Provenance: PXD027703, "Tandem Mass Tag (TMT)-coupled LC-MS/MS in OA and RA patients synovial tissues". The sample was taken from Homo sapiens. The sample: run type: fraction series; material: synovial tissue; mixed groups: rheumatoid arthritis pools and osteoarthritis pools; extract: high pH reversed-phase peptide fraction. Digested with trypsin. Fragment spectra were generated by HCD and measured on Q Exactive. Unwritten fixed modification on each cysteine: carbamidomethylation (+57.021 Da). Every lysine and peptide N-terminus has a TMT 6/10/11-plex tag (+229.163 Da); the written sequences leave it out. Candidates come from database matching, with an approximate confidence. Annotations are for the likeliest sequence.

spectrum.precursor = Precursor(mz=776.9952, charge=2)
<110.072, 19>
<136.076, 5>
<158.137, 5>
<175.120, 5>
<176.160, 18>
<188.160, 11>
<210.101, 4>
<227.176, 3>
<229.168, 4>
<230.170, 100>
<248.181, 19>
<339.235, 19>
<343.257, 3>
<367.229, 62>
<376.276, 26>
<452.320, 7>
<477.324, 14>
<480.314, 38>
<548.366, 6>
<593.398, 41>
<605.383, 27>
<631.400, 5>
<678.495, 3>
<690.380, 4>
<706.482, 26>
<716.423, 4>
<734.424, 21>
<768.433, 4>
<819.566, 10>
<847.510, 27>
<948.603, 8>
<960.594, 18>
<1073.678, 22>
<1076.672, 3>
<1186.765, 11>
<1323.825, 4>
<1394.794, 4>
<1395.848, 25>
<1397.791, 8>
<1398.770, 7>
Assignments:
376.28: y1+
477.32: y2+
548.37: y3+
605.38: y4+
734.42: y5+
847.51: y6+
960.59: y7+
1073.68: y8+
1186.77: y9+
367.23: b1+
480.31: b2+
593.40: b3+
706.48: b4+
819.57: b5+
948.60: b6+
1076.67: b8+
339.24: a1+
452.32: a2+
227.18: IL internal
110.07: imm H
230.17: whole tag
Matches:
#1 HILIIEGATK | high, 99%
Modifications: only the fixed ones
Formula: C66[13C]8H127N15[15N]2O18
Calculated monoisotopic mass: 1551.9754 Da
Backbone bonds with an ion: 9 of 9
From protein: Myosin-binding protein C, slow-type (MYBPC1, Q00872)
Species: Homo sapiens
Measured neutral mass: 1551.976 Da
Order not shown by the fragments: none